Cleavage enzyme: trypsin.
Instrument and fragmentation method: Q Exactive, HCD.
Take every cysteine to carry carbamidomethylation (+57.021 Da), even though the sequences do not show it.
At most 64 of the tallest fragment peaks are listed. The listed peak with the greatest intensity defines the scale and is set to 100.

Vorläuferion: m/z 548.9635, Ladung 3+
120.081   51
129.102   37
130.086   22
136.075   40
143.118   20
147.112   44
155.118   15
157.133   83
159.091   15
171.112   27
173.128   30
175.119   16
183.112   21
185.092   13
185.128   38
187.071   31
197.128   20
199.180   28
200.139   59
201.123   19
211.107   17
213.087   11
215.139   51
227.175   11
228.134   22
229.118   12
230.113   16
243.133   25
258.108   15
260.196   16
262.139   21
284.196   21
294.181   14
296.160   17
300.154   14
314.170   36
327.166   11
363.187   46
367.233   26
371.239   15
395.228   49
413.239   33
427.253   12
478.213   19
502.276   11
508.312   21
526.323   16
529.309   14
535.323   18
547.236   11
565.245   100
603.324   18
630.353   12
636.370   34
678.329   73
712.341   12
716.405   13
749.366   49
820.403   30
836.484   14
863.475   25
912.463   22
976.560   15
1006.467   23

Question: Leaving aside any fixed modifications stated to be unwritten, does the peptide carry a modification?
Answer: No.

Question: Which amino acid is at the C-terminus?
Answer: K (lysine).

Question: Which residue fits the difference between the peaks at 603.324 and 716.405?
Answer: The interval measures 113.081 and matches leucine or isoleucine (L/I), residue mass 113.084.

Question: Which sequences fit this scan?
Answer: NLDPTQLFLTHAFK
Assignment confidence: 99%

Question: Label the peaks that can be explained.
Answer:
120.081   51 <F immonium>
129.102   37 <y1-H2O>
130.086   22 <y1-NH3>
136.075   40 <unknown>
143.118   20 <unknown>
147.112   44 <y1>
155.118   15 <unknown>
157.133   83 <unknown>
159.091   15 <unknown>
171.112   27 <unknown>
173.128   30 <unknown>
175.119   16 <unknown>
183.112   21 <y3++>
185.092   13 <unknown>
185.128   38 <unknown>
187.071   31 <unknown>
197.128   20 <unknown>
199.180   28 <unknown>
200.139   59 <a2>
201.123   19 <unknown>
211.107   17 <b2-NH3>
213.087   11 <unknown>
215.139   51 <unknown>
227.175   11 <unknown>
228.134   22 <b2>
229.118   12 <unknown>
230.113   16 <unknown>
243.133   25 <unknown>
258.108   15 <unknown>
260.196   16 <unknown>
262.139   21 <unknown>
284.196   21 <unknown>
294.181   14 <y2>
296.160   17 <unknown>
300.154   14 <unknown>
314.170   36 <unknown>
327.166   11 <PTQ internal>
363.187   46 <unknown>
367.233   26 <unknown>
371.239   15 <unknown>
395.228   49 <unknown>
413.239   33 <unknown>
427.253   12 <unknown>
478.213   19 <unknown>
502.276   11 <y4>
508.312   21 <unknown>
526.323   16 <unknown>
529.309   14 <unknown>
535.323   18 <unknown>
547.236   11 <unknown>
565.245   100 <unknown>
603.324   18 <y5>
630.353   12 <unknown>
636.370   34 <unknown>
678.329   73 <unknown>
712.341   12 <unknown>
716.405   13 <y6>
749.366   49 <unknown>
820.403   30 <unknown>
836.484   14 <unknown>
863.475   25 <y7>
912.463   22 <unknown>
976.560   15 <y8>
1006.467   23 <unknown>

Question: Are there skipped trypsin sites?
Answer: None.

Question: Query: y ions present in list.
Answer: y1, y2, y3, y4, y5, y6, y7 and y8.